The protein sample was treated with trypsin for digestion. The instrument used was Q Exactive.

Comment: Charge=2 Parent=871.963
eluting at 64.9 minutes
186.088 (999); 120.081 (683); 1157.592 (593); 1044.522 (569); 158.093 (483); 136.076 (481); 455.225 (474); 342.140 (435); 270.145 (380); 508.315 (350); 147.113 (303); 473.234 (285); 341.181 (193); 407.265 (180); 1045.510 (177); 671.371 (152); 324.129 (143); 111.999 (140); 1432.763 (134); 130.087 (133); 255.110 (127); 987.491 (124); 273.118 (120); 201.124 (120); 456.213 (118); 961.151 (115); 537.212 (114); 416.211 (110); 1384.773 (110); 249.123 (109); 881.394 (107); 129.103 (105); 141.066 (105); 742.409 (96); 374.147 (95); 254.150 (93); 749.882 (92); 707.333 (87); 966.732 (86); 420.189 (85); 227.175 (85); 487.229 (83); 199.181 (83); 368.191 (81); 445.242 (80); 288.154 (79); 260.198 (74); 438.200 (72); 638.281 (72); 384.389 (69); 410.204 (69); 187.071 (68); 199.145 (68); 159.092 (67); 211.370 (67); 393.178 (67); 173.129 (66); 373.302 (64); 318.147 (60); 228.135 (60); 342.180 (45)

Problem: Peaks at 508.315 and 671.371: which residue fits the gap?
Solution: The difference is 163.056, which corresponds to tyrosine (Y), residue mass 163.063.

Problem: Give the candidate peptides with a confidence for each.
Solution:
- NASSLIIGGGMAYTFLK [confident]

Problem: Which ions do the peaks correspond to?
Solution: 120.081 = F immonium; 129.103 = y1-H2O; 130.087 = y1-NH3; 136.076 = Y immonium; 147.113 = y1; 158.093 = a2; 173.129 = internal-SL-CO; 186.088 = b2; 199.181 = internal-LI-CO; 201.124 = internal-SL; 227.175 = internal-LI; 228.135 = internal-IGG; 249.123 = internal-TF; 255.110 = b3-H2O; 260.198 = y2; 270.145 = internal-SSL-H2O; 273.118 = b3; 288.154 = internal-SSL; 342.140 = b4-H2O; 407.265 = y3; 445.242 = a5; 455.225 = b5-H2O; 456.213 = b5-NH3; 473.234 = b5; 508.315 = y4; 671.371 = y5; 742.409 = y6; 987.491 = y9; 1044.522 = y10; 1157.592 = y11

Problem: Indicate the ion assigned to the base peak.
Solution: The signal at m/z 186.088 is annotated b2: the first 2 residues (NA), charge 1+.